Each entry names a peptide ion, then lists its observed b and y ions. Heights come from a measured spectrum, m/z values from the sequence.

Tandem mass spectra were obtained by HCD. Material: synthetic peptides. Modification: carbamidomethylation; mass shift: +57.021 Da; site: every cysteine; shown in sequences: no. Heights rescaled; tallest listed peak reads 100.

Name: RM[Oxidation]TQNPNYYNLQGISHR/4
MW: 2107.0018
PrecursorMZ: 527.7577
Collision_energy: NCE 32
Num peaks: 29
175.119 19 y(1)
200.109 2 y(3)(2+)
267.129 2 b(4)(2+)
285.161 6 y(5)(2+)
304.144 9 b(2)
312.178 8 y(2)
324.150 7 b(5)(2+)
349.191 2 y(6)(2+)
372.677 4 b(6)(2+)
399.210 48 y(3)
405.191 11 b(3)
405.733 2 y(7)(2+)
462.754 8 y(8)(2+)
487.913 10 y(12)(3+)
511.230 5 b(8)(2+)
512.294 11 y(4)
533.250 29 b(4)
544.286 13 y(9)(2+)
569.315 100 y(5)
625.817 10 y(10)(2+)
647.293 68 b(5)
682.839 7 y(11)(2+)
697.374 45 y(6)
731.365 18 y(12)(2+)
810.458 15 y(7)
858.389 6 b(7)
924.501 17 y(8)
1087.564 8 y(9)
1250.628 2 y(10)

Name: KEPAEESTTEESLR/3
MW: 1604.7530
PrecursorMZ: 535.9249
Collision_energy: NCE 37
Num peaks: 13
175.119 88 y(1)
258.145 26 b(2)
288.203 13 y(2)
375.235 51 y(3)
426.235 18 b(4)
504.278 100 y(4)
555.277 34 b(5)
633.320 90 y(5)
684.320 13 b(6)
734.368 73 y(6)
771.352 9 b(7)
835.416 15 y(7)
872.400 8 b(8)

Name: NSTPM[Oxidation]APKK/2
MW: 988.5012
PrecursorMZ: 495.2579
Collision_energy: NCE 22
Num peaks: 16
147.113 7 y(1)
202.082 47 b(2)
275.208 1 y(2)
303.130 15 b(3)
344.197 9 y(6)(2+)
372.261 6 y(3)
394.720 19 y(7)(2+)
438.236 21 y(8)(2+)
443.298 3 y(4)
547.218 1 b(5)
590.333 1 y(5)
618.255 3 b(6)
687.386 100 y(6)
788.433 34 y(7)
843.403 3 b(8)
875.466 3 y(8)